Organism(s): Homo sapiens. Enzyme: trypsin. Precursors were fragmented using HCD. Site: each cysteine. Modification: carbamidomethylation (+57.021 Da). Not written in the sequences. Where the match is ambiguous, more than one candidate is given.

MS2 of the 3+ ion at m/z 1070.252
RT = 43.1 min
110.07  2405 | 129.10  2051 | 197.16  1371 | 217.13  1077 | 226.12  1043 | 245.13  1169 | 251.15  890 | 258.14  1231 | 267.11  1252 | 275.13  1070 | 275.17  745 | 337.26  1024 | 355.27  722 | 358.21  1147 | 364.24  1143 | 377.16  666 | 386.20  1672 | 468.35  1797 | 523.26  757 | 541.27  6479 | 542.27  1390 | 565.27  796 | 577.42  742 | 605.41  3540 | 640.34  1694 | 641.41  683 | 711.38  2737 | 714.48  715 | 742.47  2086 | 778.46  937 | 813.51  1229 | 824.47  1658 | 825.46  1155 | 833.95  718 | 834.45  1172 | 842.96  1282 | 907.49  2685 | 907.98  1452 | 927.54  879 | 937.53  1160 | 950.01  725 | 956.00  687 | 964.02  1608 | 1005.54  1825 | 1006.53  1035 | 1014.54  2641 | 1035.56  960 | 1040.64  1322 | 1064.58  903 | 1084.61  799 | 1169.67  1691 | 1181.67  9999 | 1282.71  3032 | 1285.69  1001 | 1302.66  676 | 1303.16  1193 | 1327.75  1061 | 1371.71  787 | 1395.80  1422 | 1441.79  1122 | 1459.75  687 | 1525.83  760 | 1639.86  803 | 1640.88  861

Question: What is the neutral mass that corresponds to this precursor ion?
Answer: The calculation (m/z − 1.00728) × 3 returns 3207.734 Da.

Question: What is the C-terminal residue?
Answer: Lysine, written K.

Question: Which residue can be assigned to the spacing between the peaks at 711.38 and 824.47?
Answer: The spacing of 113.09 matches leucine or isoleucine (L/I), whose residue mass is 113.08.

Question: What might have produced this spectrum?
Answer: KLLLHHANIESANKDELTPFLLAVHEQK
Est. probability: 0.99

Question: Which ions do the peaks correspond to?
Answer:
y_10	1181.67
y_4	541.27
b_5	605.41
y_11	1282.71
y_6	711.38
b_16 2+	907.49
b_18 2+	1014.54
immonium H	110.07
b_6	742.47
y_1-H2O	129.10
b_18-H2O 2+	1005.54
b_4	468.35
y_5	640.34
b_10	1169.67
y_3-H2O	386.20
y_7	824.47
b_17 2+	964.02
y_12	1395.80
b_9	1040.64
b_15 2+	842.96
HE internal	267.11
y_2-NH3	258.14
b_7	813.51
y_23 2+ 13C	1303.16
b_15-NH3 2+	834.45
PF internal	245.13
y_8	937.53
PFL internal	358.21
LLH internal	364.24
b_13	1441.79
PF-CO internal	217.13
HH internal	275.13
b_12	1327.75
b_3-H2O	337.26
precursor-NH3 3+	1064.58
LH internal	251.15
b_8	927.54
y_14	1639.86
y_9	1084.61
y_4-H2O	523.26
y_2	275.17
a_5	577.42
b_3	355.27
b_15-H2O 2+	833.95
a_6	714.48
y_23 2+	1302.66

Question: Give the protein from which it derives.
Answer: Putative ankyrin repeat domain-containing protein 26-like protein (ANKRD26P1, Q6NSI1), residues 167 to 194.

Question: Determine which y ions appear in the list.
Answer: y2, y4, y5, y6, y7, y8, y9, y10, y11, y12, y14 and y23.

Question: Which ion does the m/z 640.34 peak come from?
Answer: It is y_5 at m/z 640.34: the last 5 residues (VHEQK), charge 1+.